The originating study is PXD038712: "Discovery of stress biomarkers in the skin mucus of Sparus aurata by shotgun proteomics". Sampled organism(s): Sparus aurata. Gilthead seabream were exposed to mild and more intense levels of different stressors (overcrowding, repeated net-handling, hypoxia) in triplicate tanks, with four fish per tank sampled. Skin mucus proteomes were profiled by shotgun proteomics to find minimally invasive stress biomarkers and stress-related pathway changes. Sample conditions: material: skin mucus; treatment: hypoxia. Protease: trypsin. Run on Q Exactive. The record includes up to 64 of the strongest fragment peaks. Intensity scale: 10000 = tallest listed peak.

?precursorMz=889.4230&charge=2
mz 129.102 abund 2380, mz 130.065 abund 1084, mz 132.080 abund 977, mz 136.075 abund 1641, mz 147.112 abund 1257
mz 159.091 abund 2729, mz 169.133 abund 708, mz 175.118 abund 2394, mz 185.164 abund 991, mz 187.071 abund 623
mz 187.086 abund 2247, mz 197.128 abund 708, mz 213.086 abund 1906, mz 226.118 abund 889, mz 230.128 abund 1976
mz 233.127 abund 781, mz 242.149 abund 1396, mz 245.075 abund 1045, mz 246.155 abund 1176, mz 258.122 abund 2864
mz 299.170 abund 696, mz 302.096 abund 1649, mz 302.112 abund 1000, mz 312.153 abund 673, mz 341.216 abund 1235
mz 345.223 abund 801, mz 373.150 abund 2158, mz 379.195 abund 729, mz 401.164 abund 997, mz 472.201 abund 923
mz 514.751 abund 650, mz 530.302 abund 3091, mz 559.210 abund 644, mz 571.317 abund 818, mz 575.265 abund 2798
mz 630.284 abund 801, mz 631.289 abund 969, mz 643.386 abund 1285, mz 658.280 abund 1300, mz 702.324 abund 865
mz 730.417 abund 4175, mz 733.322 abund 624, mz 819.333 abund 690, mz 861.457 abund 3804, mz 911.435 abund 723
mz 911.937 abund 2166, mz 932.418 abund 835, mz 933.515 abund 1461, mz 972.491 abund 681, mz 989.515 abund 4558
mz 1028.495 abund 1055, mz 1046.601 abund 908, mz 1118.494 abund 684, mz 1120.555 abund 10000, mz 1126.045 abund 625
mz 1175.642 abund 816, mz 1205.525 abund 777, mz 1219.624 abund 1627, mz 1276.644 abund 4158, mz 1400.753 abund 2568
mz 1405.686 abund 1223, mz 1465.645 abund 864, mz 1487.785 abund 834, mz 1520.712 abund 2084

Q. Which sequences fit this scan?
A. AWDEGVMQMSLGQVAR (prob. 99%)

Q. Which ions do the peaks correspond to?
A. 1120.555 [y10], 989.515 [y9], 730.417 [y7], 1276.644 [y12], 861.457 [y8], 530.302 [y5], 258.122 [b2], 159.091 [W immonium], 175.118 [y1], 373.150 [b3], 1520.712 [y14], 230.128 [a2], 302.096 [int(DEG)], 1219.624 [y11], 658.280 [b6], 643.386 [y6], 1405.686 [y13], 246.155 [y2], 245.075 [int(DE)], 302.112 [int(WD)], 401.164 [int(DEGV)], 345.223 [y3], 630.284 [a6], 299.170 [int(LGQ)], 972.491 [y9-17], 559.210 [b5], 187.071 [int(EG)]
Likely also present: KYSPQEIAMATVTALR (2+), giving 379.195 [b3], 933.515 [y9], 1046.601 [y10], 1175.642 [y11], 1400.753 [y13], 1487.785 [y14]